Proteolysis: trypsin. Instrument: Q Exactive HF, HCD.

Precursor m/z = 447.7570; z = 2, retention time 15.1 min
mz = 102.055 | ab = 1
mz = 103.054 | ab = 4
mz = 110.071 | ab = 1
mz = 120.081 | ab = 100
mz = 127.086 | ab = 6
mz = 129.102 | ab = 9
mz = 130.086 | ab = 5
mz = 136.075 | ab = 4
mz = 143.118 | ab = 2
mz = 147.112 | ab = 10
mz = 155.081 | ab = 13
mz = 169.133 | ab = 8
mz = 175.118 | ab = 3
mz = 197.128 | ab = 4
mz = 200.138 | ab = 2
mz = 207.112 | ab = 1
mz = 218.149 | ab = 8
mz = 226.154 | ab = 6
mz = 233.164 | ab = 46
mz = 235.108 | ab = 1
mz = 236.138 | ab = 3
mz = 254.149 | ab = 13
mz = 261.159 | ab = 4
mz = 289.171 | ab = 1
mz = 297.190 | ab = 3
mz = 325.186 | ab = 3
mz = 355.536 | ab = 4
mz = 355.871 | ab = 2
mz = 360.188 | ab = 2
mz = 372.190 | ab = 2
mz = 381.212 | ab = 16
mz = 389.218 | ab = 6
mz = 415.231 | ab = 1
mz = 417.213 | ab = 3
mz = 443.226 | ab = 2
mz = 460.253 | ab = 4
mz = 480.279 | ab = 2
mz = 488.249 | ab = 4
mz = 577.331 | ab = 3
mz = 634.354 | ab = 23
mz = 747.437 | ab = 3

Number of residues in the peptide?
8 amino acid residues.

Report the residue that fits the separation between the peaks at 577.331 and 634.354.
A residue mass of 57.021, that of glycine (G), matches the observed gap of 57.023.

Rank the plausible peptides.
1) FIGPVYAK (very high, 99%)

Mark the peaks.
imm. F = 120.081, int GP-28 = 127.086, y1-18 = 129.102, y1-17 = 130.086, imm. Y = 136.075, y1 = 147.112, int GP = 155.081, int PV-28 = 169.133, int PV = 197.128, y2-18 = 200.138, int YA-28 = 207.112, y2 = 218.149, a2 = 233.164, int YA = 235.108, int GPV = 254.149, b2 = 261.159, y5^2 = 289.171, int PVY = 360.188, y3 = 381.212, b4 = 415.231, int GPVY = 417.213, y4 = 480.279, y5 = 577.331, y6 = 634.354, y7 = 747.437

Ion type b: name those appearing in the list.
b2 and b4.

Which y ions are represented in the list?
y1, y2, y3, y4, y5, y6 and y7.

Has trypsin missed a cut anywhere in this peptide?
It has none.

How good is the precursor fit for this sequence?
The computed m/z is 447.7578; the error is therefore -1.8 ppm.